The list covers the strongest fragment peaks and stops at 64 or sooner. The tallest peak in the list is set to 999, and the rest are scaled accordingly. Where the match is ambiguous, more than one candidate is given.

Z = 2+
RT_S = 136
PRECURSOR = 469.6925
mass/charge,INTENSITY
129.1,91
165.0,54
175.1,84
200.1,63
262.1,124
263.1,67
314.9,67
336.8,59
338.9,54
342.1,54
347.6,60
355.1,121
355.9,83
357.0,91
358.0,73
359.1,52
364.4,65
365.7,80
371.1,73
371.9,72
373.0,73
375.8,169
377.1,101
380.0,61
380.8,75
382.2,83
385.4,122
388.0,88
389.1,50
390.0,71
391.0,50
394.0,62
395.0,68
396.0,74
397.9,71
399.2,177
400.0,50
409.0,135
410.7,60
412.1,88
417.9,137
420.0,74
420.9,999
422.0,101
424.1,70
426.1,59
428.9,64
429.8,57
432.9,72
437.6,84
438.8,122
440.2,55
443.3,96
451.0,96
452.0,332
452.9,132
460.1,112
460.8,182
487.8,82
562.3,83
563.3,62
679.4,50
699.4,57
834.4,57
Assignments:
175.1 → y1
262.1 → y2
399.2 → y3
562.3 → y4
355.1 → y5^2+
377.1 → b3
382.2 → y3-NH3
460.8 → parent-H2O^2+
400.0 → y3 iso1
Sequence: NDM(ox)YHSR
P(correct): 80%

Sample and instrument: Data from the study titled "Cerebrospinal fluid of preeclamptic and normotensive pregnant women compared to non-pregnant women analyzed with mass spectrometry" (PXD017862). This one is from Homo sapiens. Sample details: material: cerebrospinal fluid. The protease here was trypsin. Instrument and fragmentation method: Orbitrap Fusion Lumos, HCD. Fragment masses are of low resolution, good to about 0.5 m/z.